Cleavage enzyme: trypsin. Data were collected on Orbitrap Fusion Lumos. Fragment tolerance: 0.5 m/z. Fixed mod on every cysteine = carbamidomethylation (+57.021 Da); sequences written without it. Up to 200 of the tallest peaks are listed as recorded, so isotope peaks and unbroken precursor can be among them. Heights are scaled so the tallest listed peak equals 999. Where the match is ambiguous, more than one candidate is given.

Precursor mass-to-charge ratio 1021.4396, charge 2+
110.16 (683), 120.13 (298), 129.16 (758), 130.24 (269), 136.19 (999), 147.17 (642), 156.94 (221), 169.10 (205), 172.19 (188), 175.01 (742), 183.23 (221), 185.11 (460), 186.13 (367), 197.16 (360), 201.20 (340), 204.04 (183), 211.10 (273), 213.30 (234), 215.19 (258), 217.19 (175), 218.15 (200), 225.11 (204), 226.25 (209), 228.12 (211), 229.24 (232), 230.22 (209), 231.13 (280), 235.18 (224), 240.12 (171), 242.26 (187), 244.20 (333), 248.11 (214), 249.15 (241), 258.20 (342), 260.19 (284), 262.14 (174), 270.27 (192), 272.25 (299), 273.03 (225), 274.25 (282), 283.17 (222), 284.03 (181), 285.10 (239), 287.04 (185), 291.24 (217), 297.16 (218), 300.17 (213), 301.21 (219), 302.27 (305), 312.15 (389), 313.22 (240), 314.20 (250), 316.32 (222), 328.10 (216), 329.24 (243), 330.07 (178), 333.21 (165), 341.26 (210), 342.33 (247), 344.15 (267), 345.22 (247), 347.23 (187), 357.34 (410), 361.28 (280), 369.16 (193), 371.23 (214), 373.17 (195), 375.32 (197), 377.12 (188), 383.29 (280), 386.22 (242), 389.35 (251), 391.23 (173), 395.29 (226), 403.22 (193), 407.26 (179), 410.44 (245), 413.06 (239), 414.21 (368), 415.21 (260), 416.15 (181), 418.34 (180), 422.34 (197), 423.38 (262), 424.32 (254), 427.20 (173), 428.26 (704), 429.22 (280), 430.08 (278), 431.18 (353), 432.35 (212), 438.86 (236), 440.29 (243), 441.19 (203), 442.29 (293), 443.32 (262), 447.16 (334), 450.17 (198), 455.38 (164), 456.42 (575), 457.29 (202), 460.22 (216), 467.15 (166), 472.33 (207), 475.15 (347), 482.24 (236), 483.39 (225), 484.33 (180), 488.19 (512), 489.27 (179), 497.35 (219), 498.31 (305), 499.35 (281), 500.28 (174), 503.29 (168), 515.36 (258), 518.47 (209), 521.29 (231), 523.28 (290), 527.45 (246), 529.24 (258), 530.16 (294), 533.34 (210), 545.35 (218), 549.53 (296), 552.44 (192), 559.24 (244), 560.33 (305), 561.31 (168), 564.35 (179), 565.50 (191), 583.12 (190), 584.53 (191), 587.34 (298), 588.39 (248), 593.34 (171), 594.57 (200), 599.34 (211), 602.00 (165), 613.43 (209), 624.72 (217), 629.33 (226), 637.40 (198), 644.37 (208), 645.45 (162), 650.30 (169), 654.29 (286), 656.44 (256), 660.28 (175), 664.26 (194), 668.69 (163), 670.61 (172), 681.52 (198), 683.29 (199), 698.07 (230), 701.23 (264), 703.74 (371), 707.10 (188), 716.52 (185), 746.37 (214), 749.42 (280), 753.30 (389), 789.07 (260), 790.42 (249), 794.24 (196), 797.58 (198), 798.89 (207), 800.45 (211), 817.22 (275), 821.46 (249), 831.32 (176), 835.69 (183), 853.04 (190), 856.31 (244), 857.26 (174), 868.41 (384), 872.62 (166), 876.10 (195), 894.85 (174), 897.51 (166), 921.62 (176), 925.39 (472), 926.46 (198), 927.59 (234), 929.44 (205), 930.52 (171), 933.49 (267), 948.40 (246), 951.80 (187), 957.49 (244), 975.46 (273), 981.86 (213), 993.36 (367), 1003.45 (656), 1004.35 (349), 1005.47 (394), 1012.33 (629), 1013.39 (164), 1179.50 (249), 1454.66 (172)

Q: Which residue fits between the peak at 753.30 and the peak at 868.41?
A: The residue matching the gap of 115.11 is aspartate (D), residue mass 115.03.

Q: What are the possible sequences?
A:
1. (pyro)-QAEYLNGDYHDVNMYAR, almost certain

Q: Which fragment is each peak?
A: Imm-Y = 136.19; y1 = 175.01; Imm-H = 110.16; precursor-H2O^2 = 1012.33; y8 = 1005.47; b3 = 312.15; y6 = 753.30; y7 = 868.41; b4 = 475.15; a4 = 447.16; y5 = 654.29; b8-H2O = 856.31; y2-H2O = 228.12; y3-H2O = 391.23; y12 = 1454.66